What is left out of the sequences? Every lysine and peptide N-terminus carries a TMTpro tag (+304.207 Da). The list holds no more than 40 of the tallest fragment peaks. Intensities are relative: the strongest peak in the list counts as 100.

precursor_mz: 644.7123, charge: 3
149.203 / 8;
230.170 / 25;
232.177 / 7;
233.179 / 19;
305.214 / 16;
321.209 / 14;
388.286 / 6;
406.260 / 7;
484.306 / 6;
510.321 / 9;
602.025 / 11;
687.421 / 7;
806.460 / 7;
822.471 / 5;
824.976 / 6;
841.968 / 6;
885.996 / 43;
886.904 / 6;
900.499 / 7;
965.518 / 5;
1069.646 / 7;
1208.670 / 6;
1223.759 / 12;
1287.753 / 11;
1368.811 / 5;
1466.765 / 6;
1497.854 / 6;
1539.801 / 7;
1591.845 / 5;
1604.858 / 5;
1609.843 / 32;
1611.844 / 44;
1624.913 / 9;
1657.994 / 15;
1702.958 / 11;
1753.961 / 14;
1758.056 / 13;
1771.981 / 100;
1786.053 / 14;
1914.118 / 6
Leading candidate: TKEKEEQQ
Match confidence: strong
Chemical formula: C65[13C]21H145N15[15N]6O27
Theoretical neutral mass: 1931.1145 Da
Precursor error: +0.3 ppm
Protein's organism: Mus musculus
Residues whose order the peaks leave open: K2-E3, K4-E6
Peak identities: 965.518 (y5) | 406.260 (b1) | 484.306 (b3++) | 1657.994 (b6) | 1786.053 (b7) | 1758.056 (a7) | 305.214 (tag ion)

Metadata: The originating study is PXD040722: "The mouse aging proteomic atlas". Sample source (organism): Mus musculus. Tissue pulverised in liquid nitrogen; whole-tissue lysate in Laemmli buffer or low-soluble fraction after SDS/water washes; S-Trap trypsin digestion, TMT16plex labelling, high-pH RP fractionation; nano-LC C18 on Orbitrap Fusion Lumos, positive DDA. The sample: strain: C57BL/6J; genotype: wild type; mixed in run: ages 6, 15, 24 and 30 months. Digestion protease: trypsin. Recorded on Orbitrap Fusion Lumos.